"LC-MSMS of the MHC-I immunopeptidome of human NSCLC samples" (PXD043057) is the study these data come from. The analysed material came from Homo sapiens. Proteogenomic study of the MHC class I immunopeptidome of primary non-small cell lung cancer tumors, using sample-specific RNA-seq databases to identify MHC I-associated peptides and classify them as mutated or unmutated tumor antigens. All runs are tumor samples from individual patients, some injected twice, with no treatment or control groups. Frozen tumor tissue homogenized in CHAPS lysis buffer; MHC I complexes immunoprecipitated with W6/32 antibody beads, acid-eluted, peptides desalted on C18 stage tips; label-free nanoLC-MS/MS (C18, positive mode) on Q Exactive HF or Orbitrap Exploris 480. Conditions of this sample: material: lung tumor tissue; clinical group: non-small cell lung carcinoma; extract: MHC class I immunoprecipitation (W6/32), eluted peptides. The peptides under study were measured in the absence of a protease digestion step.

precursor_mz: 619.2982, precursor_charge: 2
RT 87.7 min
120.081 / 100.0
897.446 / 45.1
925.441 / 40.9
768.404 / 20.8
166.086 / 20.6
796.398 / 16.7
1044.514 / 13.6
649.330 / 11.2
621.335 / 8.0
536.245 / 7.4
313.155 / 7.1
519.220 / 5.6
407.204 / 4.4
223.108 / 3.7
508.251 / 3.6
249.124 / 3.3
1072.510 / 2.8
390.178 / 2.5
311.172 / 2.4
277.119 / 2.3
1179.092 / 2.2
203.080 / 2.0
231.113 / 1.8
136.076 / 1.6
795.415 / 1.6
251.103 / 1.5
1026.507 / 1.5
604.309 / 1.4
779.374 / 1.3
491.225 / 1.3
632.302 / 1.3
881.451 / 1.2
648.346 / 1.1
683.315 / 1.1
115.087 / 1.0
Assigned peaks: 166.086 -> y1+; 313.155 -> y2+; 251.103 -> b2+; 407.204 -> b3+; 536.245 -> b4+; 649.330 -> b5+; 796.398 -> b6+; 925.441 -> b7+; 1072.510 -> b8+; 390.178 -> b3-NH3+; 519.220 -> b4-NH3+; 632.302 -> b5-NH3+; 779.374 -> b6-NH3+; 223.108 -> a2+; 508.251 -> a4+; 621.335 -> a5+; 768.404 -> a6+; 897.446 -> a7+; 1044.514 -> a8+; 249.124 -> int. FE-CO; 277.119 -> int. FE; 120.081 -> immonium F; 136.076 -> immonium Y
Candidate sequences:
#1 SYRELFEFF 0.99
Modified residues: none; Formula: C61H80N12O16; Theoretical neutral mass: 1236.5815 Da; Precursor mass error: +0.3 ppm; Intensity explained: 95%; Cleavages seen: 7 of 8; Source protein: Epithelial sodium channel subunit alpha (SCNN1A, P37088); Residues whose order the peaks leave open: S1-Y2